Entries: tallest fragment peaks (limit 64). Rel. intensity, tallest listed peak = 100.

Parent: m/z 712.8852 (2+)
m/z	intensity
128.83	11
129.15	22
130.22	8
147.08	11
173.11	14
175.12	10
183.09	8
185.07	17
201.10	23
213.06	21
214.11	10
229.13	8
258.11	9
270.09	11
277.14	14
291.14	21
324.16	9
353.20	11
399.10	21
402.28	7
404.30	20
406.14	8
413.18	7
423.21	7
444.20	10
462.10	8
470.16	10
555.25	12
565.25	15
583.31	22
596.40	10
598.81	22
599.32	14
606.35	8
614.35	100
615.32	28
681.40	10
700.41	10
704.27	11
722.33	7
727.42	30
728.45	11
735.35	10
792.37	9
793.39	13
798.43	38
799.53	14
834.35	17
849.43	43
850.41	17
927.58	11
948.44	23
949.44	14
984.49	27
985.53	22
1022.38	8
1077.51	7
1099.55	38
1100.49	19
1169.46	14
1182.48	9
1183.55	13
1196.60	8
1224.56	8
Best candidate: LDPDGEALPLLGSK - near certain
Mods: none
Elemental formula: C63H105N15O22
Calculated mass: 1423.7559 Da
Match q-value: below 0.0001
Protein match: Aminotransferase (Tery_1023, Q117C5)
Taxon: Trichodesmium erythraeum
Residues the ladder does not order: L1-D2, P9-L10, G12-S13
Fragment matches:
128.83	11	n/a
129.15	22	y(1)-H2O
130.22	8	n/a
147.08	11	y(1)
173.11	14	n/a
175.12	10	n/a
183.09	8	n/a
185.07	17	n/a
201.10	23	a(2)
213.06	21	n/a
214.11	10	n/a
229.13	8	b(2)
258.11	9	n/a
270.09	11	n/a
277.14	14	n/a
291.14	21	y(3)
324.16	9	n/a
353.20	11	n/a
399.10	21	n/a
402.28	7	n/a
404.30	20	y(4)
406.14	8	n/a
413.18	7	a(4)
423.21	7	b(4)-H2O
444.20	10	n/a
462.10	8	n/a
470.16	10	a(5)
555.25	12	n/a
565.25	15	n/a
583.31	22	n/a
596.40	10	n/a
598.81	22	y(12)(2+)
599.32	14	n/a
606.35	8	n/a
614.35	100	y(6)
615.32	28	y(6) 13C
681.40	10	n/a
700.41	10	n/a
704.27	11	n/a
722.33	7	n/a
727.42	30	y(7)
728.45	11	y(7) 13C
735.35	10	n/a
792.37	9	n/a
793.39	13	b(8)-H2O
798.43	38	y(8)
799.53	14	y(8) 13C
834.35	17	n/a
849.43	43	n/a
850.41	17	n/a
927.58	11	y(9)
948.44	23	n/a
949.44	14	n/a
984.49	27	y(10)
985.53	22	y(10) 13C
1022.38	8	n/a
1077.51	7	n/a
1099.55	38	y(11)
1100.49	19	y(11) 13C
1169.46	14	n/a
1182.48	9	n/a
1183.55	13	n/a
1196.60	8	y(12)
1224.56	8	n/a

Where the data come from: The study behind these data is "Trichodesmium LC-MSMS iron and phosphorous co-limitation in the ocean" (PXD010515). The sample under study is from Trichodesmium erythraeum IMS101. Sample details: strain: IMS101. Digested with trypsin. Spectra were acquired on Orbitrap Fusion. The fragment scans are low resolution (about ±0.5 m/z).